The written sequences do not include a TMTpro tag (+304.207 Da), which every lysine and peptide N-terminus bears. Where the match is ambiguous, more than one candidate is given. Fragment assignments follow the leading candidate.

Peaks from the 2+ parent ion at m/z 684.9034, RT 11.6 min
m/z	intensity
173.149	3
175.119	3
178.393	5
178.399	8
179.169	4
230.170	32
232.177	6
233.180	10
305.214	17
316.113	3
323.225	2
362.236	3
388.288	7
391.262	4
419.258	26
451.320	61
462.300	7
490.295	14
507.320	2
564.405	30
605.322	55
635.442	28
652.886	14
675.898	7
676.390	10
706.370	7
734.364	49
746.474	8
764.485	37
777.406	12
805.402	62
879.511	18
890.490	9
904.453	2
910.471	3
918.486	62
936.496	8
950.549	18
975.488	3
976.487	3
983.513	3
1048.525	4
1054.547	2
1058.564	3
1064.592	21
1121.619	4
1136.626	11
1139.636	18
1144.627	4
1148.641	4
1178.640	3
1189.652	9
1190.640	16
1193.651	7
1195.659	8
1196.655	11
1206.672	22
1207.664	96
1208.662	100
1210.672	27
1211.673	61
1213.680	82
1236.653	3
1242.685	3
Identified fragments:
451.320: y1
564.405: y2
635.442: y3
764.485: y4
879.511: y5
950.549: y6
419.258: b1
490.295: b2
605.322: b3
734.364: b4
805.402: b5
918.486: b6
746.474: y4-H2O
391.262: a1
462.300: a2
706.370: a4
777.406: a5
890.490: a6
675.898: precursor-H2O^2
676.390: precursor-NH3^2
316.113: int. ADE
305.214: cleaved tag
Top hit: NADEALK, probability 0.99
PTMs: only the fixed ones | Formula: C47[13C]14H103N11[15N]4O19 | Monoisotopic mass: 1367.7906 Da | Explained intensity: 46% | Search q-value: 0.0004

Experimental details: The sample is from Saccharomyces cerevisiae. The study profiles proteome and phosphoproteome changes during S-phase progression and mitotic arrest in budding yeast. Triplicate cultures were synchronized in G1 with alpha factor and released into fresh medium (harvested at 30 and 40 min, early and late S-phase) or into nocodazole (harvested at 90 min, mitotic arrest). Samples were multiplexed with TMT isobaric tags. Conditions of this sample: strain: W303; material: cells; genotype: wild type; medium: YEPD (yeast extract, peptone, glucose); method: TMT isobaric labelling. Digestion was done with trypsin. The fragmentation method was HCD.